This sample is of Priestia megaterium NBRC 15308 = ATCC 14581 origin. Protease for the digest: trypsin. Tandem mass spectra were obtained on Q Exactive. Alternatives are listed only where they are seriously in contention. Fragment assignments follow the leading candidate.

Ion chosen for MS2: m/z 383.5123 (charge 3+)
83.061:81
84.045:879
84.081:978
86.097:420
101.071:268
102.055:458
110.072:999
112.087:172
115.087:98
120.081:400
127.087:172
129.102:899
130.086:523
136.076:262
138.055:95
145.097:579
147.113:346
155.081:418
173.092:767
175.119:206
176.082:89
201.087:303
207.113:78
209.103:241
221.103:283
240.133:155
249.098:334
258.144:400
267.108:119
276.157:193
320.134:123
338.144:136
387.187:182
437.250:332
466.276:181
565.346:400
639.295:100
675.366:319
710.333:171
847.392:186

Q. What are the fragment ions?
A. {"147.113": "y1", "276.157": "y2", "639.295": "y5", "710.333": "y6", "847.392": "y7", "173.092": "b2", "129.102": "y1-H2O", "130.086": "y1-NH3", "258.144": "y2-H2O", "387.187": "y3-H2O", "155.081": "b2-H2O", "145.097": "a2", "320.134": "AEH-H2O internal", "338.144": "AEH internal", "84.045": "immonium E-H2O", "84.081": "immonium K-NH3", "102.055": "immonium E", "110.072": "immonium H", "120.081": "immonium F"}

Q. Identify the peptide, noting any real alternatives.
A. TAEHASFEEK
Probability: 99%

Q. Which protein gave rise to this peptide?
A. GTP pyrophosphokinase (BG04_1623, A0A0B6AHU3), residues 351 to 360.